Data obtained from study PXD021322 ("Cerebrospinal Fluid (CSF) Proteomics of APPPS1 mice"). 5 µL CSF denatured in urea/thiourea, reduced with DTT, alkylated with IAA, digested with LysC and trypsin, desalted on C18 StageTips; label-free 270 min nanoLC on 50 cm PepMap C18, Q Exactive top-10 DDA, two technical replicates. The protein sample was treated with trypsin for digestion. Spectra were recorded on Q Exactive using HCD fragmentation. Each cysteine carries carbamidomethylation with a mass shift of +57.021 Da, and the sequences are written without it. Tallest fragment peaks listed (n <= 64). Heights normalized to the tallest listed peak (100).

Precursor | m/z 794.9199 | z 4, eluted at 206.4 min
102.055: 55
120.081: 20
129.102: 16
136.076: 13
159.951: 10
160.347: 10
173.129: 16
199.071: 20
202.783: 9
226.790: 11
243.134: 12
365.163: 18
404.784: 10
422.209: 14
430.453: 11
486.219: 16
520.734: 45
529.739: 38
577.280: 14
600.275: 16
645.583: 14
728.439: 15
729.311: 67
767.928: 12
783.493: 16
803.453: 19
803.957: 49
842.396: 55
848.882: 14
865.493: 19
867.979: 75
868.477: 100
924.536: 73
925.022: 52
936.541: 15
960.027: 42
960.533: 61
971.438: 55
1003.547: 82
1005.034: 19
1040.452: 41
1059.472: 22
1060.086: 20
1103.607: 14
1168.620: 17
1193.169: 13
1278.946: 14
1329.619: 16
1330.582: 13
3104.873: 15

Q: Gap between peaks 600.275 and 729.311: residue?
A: Delta = 129.036; match: glutamate (E) (residue mass 129.043).

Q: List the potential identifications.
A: RAEDQELESLSAIEAELEKVAHQLQALR (prob. 99%)

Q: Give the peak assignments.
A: 868.477 y15²⁺+i; 1003.547 y18²⁺; 867.979 y15²⁺; 729.311 b6; 960.533 y17²⁺+i; 102.055 imm E; 971.438 b8; 842.396 b7; 520.734 b9-H2O²⁺; 960.027 y17²⁺; 1040.452 b9-H2O; 529.739 b9²⁺; 1060.086 y19²⁺; 865.493 y7; 803.453 y14²⁺; 365.163 b6²⁺; 1329.619 b12; 486.219 b8²⁺; 600.275 b5; 936.541 y8; 728.439 y6; 1103.607 y20²⁺; 577.280 b10-H2O²⁺; 767.928 y13²⁺; 243.134 EL internal

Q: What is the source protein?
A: Chromogranin-A (Chga, P26339), residues 434 to 461.

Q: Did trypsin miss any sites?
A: The count is 2, after R1 and K19.

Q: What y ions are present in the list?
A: y6, y7, y8, y13, y14, y15, y17, y18, y19 and y20.

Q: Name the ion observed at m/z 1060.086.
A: The peak at m/z 1060.086 is the ion y19²⁺, which here means the last 19 residues (LSAIEAELEKVAHQLQALR), charge 2+.